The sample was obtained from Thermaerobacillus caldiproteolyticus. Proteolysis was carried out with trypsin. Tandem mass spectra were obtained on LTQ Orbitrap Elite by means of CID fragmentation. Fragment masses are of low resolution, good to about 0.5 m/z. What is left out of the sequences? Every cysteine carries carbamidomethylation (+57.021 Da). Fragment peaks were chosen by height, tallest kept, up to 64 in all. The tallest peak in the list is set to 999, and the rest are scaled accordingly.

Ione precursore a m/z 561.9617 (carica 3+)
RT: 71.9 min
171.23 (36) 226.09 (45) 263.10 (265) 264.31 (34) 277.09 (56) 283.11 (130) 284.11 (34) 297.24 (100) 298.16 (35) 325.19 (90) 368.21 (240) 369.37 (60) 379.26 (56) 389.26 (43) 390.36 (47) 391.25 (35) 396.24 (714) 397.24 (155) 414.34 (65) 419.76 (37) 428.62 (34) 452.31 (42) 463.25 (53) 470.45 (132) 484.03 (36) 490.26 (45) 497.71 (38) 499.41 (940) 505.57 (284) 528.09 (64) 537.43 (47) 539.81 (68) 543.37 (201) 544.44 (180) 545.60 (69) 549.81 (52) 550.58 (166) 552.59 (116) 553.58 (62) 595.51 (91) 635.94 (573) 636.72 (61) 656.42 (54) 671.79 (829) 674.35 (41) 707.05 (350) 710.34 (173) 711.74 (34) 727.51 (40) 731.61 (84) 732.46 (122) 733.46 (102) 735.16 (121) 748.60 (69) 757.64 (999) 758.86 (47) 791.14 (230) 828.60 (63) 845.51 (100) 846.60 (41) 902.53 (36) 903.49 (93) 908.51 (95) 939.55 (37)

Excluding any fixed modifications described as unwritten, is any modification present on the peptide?
No, there is none to report.

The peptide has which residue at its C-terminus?
Arginine, symbol R.

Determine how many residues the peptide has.
It has 15 residues.

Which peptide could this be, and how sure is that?
GLTAAFLATKDEQYR (very strong)

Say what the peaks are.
{"y4": 595.51, "y5": 710.34, "y7": 939.55, "y7(2+)": 470.45, "y10(2+)": 635.94, "y11(2+)": 671.79, "y12(2+)": 707.05, "y13(2+)": 757.64, "b2": 171.23, "b5": 414.34, "b7": 674.35, "b4-H2O": 325.19, "b5-H2O": 396.24, "b7-H2O": 656.42, "y13(3+) or y8(2+)": 505.57, "b6-H2O or y14(3+)": 543.37, "b5-H2O M+1": 397.24}

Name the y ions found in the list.
y4, y5, y7, y10, y11, y12 and y13.

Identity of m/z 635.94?
m/z 635.94 is identified as y10(2+), representing the last 10 residues (FLATKDEQYR), charge 2+.